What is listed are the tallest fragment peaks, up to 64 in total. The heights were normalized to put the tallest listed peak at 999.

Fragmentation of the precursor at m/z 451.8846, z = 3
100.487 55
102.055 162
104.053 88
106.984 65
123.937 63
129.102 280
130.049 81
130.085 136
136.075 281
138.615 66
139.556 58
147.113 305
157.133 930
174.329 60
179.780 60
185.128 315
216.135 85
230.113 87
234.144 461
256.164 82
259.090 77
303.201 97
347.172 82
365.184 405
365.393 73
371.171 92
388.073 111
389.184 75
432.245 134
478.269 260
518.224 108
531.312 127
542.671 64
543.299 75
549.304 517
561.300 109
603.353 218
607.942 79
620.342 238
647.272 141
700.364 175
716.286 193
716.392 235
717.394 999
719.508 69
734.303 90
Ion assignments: y5+ (549.304), y2+ (234.144), y3+ (365.184), y1+ (147.113), y1-H2O+ (129.102), y4+ (478.269), y6+ (620.342), b6-H2O+ (716.286), imm E (102.055), b5+ (647.272), y1-NH3+ (130.085), b4+ (518.224), b3-H2O+ (371.171), b6+ (734.303), imm M (104.053), int(SAA) (230.113), y2-H2O+ (216.135), y3-H2O+ (347.172), int(AAL) (256.164), b3+ (389.184)
Candidate peptides:
1. KMEEESAALMSK | 99%
Modified residues: none
Calculated mass: 1352.6316 Da
Backbone bonds with an ion: 9 of 11
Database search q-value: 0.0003
Precursor neutral mass: 1352.632 Da
Another precursor seems to contribute: ALNAVEGVK (2+, m/z 450.76): b2+ (185.128), y3+ (303.201), y4+ (432.245), y5+ (531.312), y7+ (716.392)

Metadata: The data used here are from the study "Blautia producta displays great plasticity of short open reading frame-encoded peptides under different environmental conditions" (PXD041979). The material is from Blautia producta ATCC 27340 = DSM 2950. Experimental condition: strain: DSM 2950; genome: CP039126; material: cells; time: exponential phase; medium: YCFA; extract: low-molecular-weight fraction, basic depletion (ACN/TEAB). Protein digestion was performed with trypsin. Frag. method: HCD.